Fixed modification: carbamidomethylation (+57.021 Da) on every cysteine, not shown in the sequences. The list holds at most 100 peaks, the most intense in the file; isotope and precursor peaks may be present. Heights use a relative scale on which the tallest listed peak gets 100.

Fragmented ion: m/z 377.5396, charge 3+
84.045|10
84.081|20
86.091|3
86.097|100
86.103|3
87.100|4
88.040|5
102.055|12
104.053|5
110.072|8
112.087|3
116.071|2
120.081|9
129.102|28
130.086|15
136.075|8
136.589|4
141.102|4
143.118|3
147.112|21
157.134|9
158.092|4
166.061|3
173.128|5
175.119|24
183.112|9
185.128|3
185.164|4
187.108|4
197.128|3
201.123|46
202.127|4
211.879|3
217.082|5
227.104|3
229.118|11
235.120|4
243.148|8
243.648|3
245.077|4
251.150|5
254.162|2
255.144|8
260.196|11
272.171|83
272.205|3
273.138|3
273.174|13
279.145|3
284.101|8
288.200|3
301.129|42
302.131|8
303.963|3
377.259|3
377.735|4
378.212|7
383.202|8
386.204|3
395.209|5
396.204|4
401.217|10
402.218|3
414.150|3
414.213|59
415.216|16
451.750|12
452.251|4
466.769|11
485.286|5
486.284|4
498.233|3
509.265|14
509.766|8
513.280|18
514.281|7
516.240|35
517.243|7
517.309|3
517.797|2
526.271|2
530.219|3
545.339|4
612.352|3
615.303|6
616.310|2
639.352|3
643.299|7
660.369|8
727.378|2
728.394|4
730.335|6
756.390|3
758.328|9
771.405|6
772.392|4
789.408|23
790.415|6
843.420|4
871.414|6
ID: LDIEDREIK [99%]
Modifications: none; Mass error: -0.8 ppm; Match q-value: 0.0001; Organism: Mus musculus; Precursor neutral mass: 1129.597 Da
Assignments: 84.045: E-H2O immonium | 84.081: K-NH3 immonium | 86.097: L/I immonium | 87.100: L/I immonium 13C | 88.040: D immonium | 102.055: E immonium | 112.087: R-NH3 immonium | 129.102: y1-H2O | 130.086: y1-NH3 | 147.112: y1 | 201.123: a2 | 202.127: a2 13C | 229.118: b2 | 260.196: y2 | 386.204: y6-H2O²⁺ | 395.209: y6²⁺ | 451.750: y7²⁺ | 452.251: y7²⁺ 13C | 509.265: y8²⁺ | 509.766: y8²⁺ 13C | 530.219: internal EDRE | 545.339: y4 | 660.369: y5 | 771.405: y6-H2O | 789.408: y6 | 790.415: y6 13C | 843.420: a7 | 871.414: b7
Probably co-isolated: YHLVVDEPR [z=3] - 175.119: y1 | 272.171: y2 | 301.129: b2 | 414.213: b3 | 513.280: b4 | 516.240: y4 | 612.352: b5 | 727.378: b6

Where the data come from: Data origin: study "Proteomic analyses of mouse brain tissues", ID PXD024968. Source organism: Mus musculus. Proteins were digested with trypsin. Acquisition: HCD on Q Exactive HF.